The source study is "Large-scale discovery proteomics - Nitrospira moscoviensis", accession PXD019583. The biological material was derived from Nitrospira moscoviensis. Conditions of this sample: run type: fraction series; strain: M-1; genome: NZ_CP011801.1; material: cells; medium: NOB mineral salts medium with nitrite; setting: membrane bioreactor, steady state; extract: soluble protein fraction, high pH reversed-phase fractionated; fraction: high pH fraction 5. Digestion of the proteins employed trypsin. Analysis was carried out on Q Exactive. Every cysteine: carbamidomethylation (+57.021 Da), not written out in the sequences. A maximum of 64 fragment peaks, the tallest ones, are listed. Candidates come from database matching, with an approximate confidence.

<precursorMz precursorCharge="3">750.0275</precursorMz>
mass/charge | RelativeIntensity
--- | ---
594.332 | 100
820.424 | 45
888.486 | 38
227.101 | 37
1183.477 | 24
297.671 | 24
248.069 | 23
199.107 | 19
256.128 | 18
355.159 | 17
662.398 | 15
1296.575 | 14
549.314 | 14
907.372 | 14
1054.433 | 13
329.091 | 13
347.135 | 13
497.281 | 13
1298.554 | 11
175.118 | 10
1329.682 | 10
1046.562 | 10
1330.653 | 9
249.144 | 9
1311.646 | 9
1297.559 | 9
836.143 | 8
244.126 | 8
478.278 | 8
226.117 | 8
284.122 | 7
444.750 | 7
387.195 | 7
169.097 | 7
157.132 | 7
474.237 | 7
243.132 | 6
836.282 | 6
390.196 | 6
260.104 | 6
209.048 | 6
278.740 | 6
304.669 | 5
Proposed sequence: SCVAPEQFPADGTPEIAFVGR - 0.90
Chemical formula: C99H150N26O32S | Theoretical neutral mass: 2247.0630 Da | Explained intensity: 31% | Backbone bonds with an ion: 9 of 20 | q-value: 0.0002 | From protein: Probable GTP-binding protein EngB (engB, A0A0K2GJ84) | Precursor neutral mass: 2247.061 Da | Residues the ladder does not order: S1-C2, A4-F8, P9-D11, G12-T13, P14-E15, F18-G20
Peak identities:
175.12  y1
478.28  y4
549.31  y5
662.40  y6
888.49  y8
444.75  y8++
1046.56  y10
1329.68  y13
248.07  b2
347.14  b3
1311.65  y13-H2O
256.13  GTP internal
284.12  PAD internal
355.16  PEQ internal